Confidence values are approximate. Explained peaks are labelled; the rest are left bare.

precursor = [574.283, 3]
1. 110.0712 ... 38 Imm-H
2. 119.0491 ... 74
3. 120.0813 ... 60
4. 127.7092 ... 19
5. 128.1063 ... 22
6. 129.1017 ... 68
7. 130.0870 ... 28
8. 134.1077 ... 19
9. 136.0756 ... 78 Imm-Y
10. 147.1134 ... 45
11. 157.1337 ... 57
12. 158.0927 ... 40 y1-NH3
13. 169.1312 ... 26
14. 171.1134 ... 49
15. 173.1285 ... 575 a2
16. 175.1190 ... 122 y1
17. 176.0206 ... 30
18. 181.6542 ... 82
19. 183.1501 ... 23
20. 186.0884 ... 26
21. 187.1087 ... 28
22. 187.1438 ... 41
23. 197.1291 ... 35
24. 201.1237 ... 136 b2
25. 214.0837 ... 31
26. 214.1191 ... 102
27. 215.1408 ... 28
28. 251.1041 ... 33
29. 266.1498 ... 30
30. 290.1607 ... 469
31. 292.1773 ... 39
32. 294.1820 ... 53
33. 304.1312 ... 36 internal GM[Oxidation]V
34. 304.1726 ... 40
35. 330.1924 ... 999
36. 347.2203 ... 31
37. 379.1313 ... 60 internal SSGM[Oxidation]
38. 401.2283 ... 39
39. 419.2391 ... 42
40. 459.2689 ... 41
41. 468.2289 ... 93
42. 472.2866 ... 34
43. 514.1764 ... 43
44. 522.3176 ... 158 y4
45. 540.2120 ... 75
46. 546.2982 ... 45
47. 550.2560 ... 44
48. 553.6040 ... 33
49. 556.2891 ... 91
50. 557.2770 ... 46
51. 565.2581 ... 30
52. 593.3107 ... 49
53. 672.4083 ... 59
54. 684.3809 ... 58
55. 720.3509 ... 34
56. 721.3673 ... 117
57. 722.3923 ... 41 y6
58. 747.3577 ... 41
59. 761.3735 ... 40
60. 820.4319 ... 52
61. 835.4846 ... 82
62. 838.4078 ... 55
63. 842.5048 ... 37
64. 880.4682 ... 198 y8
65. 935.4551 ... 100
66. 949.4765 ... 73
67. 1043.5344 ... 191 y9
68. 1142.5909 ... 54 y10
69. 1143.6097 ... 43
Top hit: SISSGM[Oxidation]VYGTAEPLHR
Assignment confidence: very likely
Modifications: oxidation on M6
Formula: C73H117N21O25S
Monoisotopic mass: 1719.8250 Da
Intensity explained: 30%
Bond coverage: 7 of 15
Species: Mycobacterium tuberculosis
Residues the ladder does not order: S1-I2, S3-M6, G9-T10, A11-E12, P13-H15

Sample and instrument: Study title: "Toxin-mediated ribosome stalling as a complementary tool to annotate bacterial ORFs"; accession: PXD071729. The sample analysed here came from Mycobacterium tuberculosis H37Rv. Digestion of the proteins employed trypsin. Mass spectrometer used: Orbitrap Eclipse.